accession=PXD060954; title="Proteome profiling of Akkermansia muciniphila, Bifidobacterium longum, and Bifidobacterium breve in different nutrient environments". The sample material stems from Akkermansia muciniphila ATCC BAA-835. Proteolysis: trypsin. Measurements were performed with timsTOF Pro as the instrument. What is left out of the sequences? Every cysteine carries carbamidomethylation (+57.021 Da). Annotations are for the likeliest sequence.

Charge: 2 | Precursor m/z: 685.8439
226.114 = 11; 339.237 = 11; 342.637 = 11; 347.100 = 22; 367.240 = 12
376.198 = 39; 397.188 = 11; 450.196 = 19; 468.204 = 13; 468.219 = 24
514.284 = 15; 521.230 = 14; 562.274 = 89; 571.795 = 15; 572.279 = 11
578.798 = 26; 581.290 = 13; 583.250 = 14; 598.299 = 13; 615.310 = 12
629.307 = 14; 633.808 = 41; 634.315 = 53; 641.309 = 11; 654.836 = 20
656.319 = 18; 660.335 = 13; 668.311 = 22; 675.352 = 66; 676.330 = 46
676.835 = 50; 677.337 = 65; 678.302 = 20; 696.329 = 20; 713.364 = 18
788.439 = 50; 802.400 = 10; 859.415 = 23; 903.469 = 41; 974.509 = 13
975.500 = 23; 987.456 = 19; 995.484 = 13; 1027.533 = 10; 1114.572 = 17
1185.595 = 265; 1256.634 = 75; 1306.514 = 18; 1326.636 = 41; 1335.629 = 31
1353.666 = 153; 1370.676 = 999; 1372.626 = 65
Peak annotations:
376.198	y3
562.274	y4
675.352	y5
788.439	y6
903.469	y7
974.509	y8
1114.572	y10
1185.595	y11
1256.634	y12
397.188	b5
468.219	b6
583.250	b7
696.329	b8
995.484	b10
676.835	prec-H2O^2
677.337	prec-NH3^2
1370.676	prec
Top hit: NAAT[Dehydrated]GADILWNSR (prob. 0.75); alternatively NAAT[Dehydrated]GADLLWNSR (prob. 0.10)
The I/L forms fit the peaks equally well.